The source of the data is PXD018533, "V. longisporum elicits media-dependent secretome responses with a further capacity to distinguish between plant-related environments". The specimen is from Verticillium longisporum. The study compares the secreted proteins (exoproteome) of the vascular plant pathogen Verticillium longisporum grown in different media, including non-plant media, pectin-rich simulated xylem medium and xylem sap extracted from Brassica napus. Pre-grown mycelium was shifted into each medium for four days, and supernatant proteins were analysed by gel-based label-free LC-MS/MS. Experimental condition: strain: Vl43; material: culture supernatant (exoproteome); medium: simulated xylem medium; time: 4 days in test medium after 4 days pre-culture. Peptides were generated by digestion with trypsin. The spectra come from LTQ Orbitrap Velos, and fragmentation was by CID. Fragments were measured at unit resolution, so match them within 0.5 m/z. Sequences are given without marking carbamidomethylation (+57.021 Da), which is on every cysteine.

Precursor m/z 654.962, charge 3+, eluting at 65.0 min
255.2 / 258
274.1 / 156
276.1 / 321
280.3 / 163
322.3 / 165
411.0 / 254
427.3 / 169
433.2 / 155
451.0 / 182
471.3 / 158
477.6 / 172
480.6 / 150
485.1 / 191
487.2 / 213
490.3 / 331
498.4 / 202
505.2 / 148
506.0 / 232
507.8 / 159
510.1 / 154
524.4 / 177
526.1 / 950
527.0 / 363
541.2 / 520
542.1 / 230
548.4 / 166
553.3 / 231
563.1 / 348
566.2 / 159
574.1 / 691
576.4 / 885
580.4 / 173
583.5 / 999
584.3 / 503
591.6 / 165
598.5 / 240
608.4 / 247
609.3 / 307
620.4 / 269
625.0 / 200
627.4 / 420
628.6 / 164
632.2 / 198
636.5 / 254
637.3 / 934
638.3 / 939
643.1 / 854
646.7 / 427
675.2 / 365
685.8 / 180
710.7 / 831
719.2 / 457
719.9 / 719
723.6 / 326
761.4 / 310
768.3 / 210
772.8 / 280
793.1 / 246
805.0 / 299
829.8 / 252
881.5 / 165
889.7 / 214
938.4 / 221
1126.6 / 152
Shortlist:
  [Gln->pyro-Glu]-QNNWGAWTDALFADNTR, probable, 90%
Mods: cyclisation to pyroglutamate on the N-terminus; Explained intensity: 24%; Measured neutral mass: 1961.864 Da
Identified fragments: 276.1 is y2, 471.3 is b8^2, 505.2 is y4, 526.1 is b4, 527.0 is b4+i, 576.4 is y5, 583.5 is b5, 584.3 is b5+i, 719.2 is y13^2, 723.6 is y6